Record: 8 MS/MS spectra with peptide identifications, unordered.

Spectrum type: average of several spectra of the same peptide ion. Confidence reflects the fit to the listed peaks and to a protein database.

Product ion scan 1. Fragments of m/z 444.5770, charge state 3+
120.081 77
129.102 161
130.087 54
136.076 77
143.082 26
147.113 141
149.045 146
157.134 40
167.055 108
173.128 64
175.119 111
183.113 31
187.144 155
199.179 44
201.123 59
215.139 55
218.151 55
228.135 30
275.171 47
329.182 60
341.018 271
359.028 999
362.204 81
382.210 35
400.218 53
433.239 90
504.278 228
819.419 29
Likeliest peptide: TLNAIDSLAASGAK (near certain, 99%)
From protein: L-arabinose-binding periplasmic protein (araF, P02924)
Organism: Escherichia coli
Ion assignments: {"129.102": "y1-H2O", "130.087": "y1-NH3", "147.113": "y1", "187.144": "a2", "201.123": "y2-NH3", "215.139": "b2", "218.151": "y2", "275.171": "y3", "329.182": "b3", "362.204": "y4", "382.210": "b4-H2O", "400.218": "b4", "433.239": "y5", "504.278": "y6", "819.419": "y9"}

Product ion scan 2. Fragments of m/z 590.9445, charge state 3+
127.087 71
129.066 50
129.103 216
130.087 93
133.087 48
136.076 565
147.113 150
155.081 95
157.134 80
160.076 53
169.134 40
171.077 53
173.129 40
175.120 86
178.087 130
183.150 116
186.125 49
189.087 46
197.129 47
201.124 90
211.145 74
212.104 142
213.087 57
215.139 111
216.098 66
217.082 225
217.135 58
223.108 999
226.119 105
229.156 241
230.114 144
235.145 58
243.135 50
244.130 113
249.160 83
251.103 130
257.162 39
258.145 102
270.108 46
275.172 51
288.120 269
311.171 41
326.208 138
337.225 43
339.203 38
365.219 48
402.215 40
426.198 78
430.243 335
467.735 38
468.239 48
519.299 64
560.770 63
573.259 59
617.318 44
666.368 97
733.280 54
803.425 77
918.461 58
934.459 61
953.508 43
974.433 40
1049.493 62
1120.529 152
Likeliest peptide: SYTDAIADMHFMLQK (near certain, 99%)
From protein: Ribosomal RNA small subunit methyltransferase A (rsmA, P06992)
Organism: Escherichia coli
Ion assignments: {"129.103": "y1-H2O", "130.087": "y1-NH3", "136.076": "Imm-Y", "147.113": "y1", "189.087": "int(TD-CO)", "217.082": "int(TD)", "223.108": "a2", "251.103": "b2", "257.162": "y2-H2O", "258.145": "y2-NH3", "270.108": "int(TDA-H2O)", "275.172": "y2", "288.120": "int(TDA)", "402.215": "y6 2+", "467.735": "y7 2+", "519.299": "y4", "560.770": "y9 2+", "617.318": "y10 2+", "666.368": "y5", "803.425": "y6", "934.459": "y7", "1049.493": "y8", "1120.529": "y9"}

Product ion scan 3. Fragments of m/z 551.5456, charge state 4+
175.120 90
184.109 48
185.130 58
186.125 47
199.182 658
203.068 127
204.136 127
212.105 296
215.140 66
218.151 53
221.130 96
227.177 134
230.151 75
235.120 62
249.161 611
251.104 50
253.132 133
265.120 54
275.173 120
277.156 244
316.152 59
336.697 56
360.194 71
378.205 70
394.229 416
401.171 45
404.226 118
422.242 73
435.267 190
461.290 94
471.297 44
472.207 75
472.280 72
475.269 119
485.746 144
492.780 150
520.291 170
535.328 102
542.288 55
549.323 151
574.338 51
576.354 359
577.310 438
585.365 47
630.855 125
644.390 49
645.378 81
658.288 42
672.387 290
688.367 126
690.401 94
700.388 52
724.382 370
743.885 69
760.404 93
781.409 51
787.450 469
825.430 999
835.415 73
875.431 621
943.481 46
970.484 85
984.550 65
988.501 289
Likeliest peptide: TKIELDQDYIDERLPVAGK (very likely, 90%)
From protein: tRNA/tmRNA (uracil-C(5))-methyltransferase (trmA, P23003)
Organism: Escherichia coli
Ion assignments: {"186.125": "y2-H2O", "204.136": "y2", "230.151": "b2", "275.173": "y3", "435.267": "y8 2+", "471.297": "y5", "472.280": "b4", "492.780": "y9 2+", "549.323": "y10 2+", "585.365": "b5", "630.855": "y11 2+", "672.387": "a6", "688.367": "y12 2+", "700.388": "b6", "743.885": "y13-NH3 2+", "943.481": "b8", "984.550": "y9"}

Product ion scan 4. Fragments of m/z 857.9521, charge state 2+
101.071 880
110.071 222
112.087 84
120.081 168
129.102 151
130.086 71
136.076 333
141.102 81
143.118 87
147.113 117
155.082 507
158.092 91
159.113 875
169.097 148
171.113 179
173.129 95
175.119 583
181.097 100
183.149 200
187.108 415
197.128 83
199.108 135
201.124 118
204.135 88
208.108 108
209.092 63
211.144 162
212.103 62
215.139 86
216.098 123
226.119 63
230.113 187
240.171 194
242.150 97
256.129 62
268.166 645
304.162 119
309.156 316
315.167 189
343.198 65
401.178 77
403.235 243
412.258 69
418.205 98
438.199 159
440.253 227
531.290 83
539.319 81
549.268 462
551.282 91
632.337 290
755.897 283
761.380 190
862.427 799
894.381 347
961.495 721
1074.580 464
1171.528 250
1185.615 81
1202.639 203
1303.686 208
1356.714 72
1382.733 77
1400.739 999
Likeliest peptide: SVQPTQLVTETLNER (near certain, 99%)
From protein: Chromosome partition protein MukB (mukB, P22523)
Organism: Escherichia coli
Ion assignments: {"101.071": "Imm-Q", "112.087": "Imm-R-NH3", "158.092": "y1-NH3", "159.113": "a2", "169.097": "b2-H2O", "171.113": "int(PT-CO)", "173.129": "int(VT-CO)", "175.119": "y1", "181.097": "int(PT-H2O)", "187.108": "b2", "197.128": "int(TL-H2O)", "199.108": "int(PT)", "201.124": "int(VT)", "212.103": "int(TQ-H2O)", "215.139": "int(TL)", "226.119": "int(QP)", "230.113": "int(TQ)", "242.150": "int(QL)", "304.162": "y2", "315.167": "b3", "343.198": "int(TQL)", "401.178": "y3-NH3", "418.205": "y3", "440.253": "int(PTQL)", "531.290": "y4", "539.319": "int(PTQLV)", "632.337": "y5", "755.897": "y13-H2O 2+", "761.380": "y6", "862.427": "y7", "961.495": "y8", "1074.580": "y9", "1185.615": "y10-NH3", "1202.639": "y10", "1303.686": "y11", "1382.733": "y12-H2O", "1400.739": "y12"}

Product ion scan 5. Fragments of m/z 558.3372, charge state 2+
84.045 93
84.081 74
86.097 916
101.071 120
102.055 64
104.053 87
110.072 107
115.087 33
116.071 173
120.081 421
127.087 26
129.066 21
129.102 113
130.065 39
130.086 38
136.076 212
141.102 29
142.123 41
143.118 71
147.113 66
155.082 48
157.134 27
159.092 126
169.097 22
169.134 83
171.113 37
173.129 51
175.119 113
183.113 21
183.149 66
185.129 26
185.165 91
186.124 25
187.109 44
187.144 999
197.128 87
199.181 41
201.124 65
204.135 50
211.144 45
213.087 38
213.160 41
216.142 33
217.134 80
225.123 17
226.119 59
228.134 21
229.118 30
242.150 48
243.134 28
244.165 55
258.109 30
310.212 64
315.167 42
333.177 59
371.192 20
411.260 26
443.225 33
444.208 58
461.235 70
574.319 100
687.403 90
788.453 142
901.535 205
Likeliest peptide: TILTLLQEGK (near certain, 99%)
From protein: Flagellar regulator flk (flk, P15286)
Organism: Escherichia coli
Ion assignments: {"84.045": "Imm-E-H2O", "84.081": "Imm-K-NH3", "86.097": "Imm-L/I", "101.071": "Imm-Q", "102.055": "Imm-E", "129.102": "y1-H2O", "130.086": "y1-NH3", "147.113": "y1", "186.124": "y2-H2O", "187.109": "y2-NH3", "187.144": "a2", "197.128": "b2-H2O", "204.135": "y2", "242.150": "int(LQ)", "258.109": "int(QE)", "310.212": "b3-H2O", "315.167": "y3-H2O", "333.177": "y3", "371.192": "int(LQE)", "411.260": "b4-H2O", "443.225": "y4-H2O", "444.208": "y4-NH3", "461.235": "y4", "574.319": "y5", "687.403": "y6", "788.453": "y7", "901.535": "y8"}

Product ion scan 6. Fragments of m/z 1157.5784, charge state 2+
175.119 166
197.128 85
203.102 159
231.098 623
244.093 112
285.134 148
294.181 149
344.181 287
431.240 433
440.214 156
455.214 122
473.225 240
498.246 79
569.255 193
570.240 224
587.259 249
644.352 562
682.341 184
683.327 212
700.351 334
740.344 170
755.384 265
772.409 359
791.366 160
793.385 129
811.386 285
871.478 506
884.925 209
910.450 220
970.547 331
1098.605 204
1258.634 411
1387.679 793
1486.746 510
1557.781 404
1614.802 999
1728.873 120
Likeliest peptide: TELENLGAVEC[Carbamidomethyl]QVVQGGVHFK (near certain, 99%)
From protein: Ribosomal RNA large subunit methyltransferase K/L (rlmL, P75864)
Organism: Escherichia coli
Ion assignments: {"203.102": "a2", "231.098": "b2", "244.093": "int(EN)", "285.134": "int(HF)", "294.181": "y2", "344.181": "b3", "431.240": "y3", "455.214": "b4-H2O", "473.225": "b4", "569.255": "b5-H2O", "570.240": "b5-NH3", "644.352": "y6", "682.341": "b6-H2O", "683.327": "b6-NH3", "700.351": "b6", "740.344": "b7-NH3", "755.384": "y7-NH3", "772.409": "y7", "811.386": "b8-NH3", "871.478": "y8", "910.450": "b9-NH3", "970.547": "y9", "1098.605": "y10", "1258.634": "y11", "1387.679": "y12", "1486.746": "y13", "1557.781": "y14", "1614.802": "y15"}

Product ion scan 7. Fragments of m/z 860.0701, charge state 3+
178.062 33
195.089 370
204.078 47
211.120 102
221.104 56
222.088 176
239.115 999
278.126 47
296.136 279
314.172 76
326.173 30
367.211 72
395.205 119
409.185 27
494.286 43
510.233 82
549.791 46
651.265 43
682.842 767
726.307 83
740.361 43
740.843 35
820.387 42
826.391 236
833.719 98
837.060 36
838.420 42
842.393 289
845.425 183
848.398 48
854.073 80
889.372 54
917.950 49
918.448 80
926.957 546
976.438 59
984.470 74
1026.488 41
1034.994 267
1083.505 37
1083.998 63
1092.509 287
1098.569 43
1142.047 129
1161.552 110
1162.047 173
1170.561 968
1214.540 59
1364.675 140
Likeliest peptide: THGVDTDYPLDHEFITGGEYRR (near certain, 99%)
From protein: DNA gyrase subunit B (gyrB, P0AES6)
Organism: Escherichia coli
Ion assignments: {"195.089": "int(HG)", "211.120": "a2", "221.104": "b2-H2O", "239.115": "b2", "278.126": "b3-H2O", "296.136": "b3", "326.173": "int(PLD)", "367.211": "a4", "395.205": "b4", "409.185": "int(HGVD)", "494.286": "y3", "510.233": "b5", "549.791": "y9 2+", "682.842": "y11 2+", "726.307": "b7", "740.361": "y12 2+", "826.391": "y21 3+", "838.420": "y7", "845.425": "y14 2+", "854.073": "p-H2O 3+", "889.372": "b8", "917.950": "y15-H2O 2+", "918.448": "y15-NH3 2+", "926.957": "y15 2+", "984.470": "y16 2+", "1026.488": "y17-NH3 2+", "1034.994": "y17 2+", "1083.505": "y18-H2O 2+", "1083.998": "y18-NH3 2+", "1092.509": "y18 2+", "1098.569": "y9", "1142.047": "y19 2+", "1161.552": "y20-H2O 2+", "1162.047": "y20-NH3 2+", "1170.561": "y20 2+", "1214.540": "b11", "1364.675": "y11"}

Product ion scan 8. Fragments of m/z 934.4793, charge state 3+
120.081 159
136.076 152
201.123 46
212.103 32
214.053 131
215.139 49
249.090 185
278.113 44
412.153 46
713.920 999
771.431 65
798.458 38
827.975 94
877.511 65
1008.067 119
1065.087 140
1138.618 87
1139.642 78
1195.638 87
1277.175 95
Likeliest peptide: TM[Oxidation]YNFNFNVLDPYIVRPVAVAWR (very likely, 90%)
From protein: Intermembrane phospholipid transport system lipoprotein MlaA (mlaA, P76506)
Organism: Escherichia coli
Ion assignments: {"120.081": "Imm-F", "136.076": "Imm-Y", "249.090": "b2", "278.113": "int(YN)", "412.153": "b3", "713.920": "y12 2+", "771.431": "y13 2+", "798.458": "y7", "827.975": "y14 2+", "877.511": "y15 2+", "1008.067": "y17 2+", "1065.087": "y18 2+", "1138.618": "y19 2+", "1195.638": "y20 2+", "1277.175": "y21 2+"}

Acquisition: Organism of origin: Escherichia coli. Peptide fragmentation: HCD.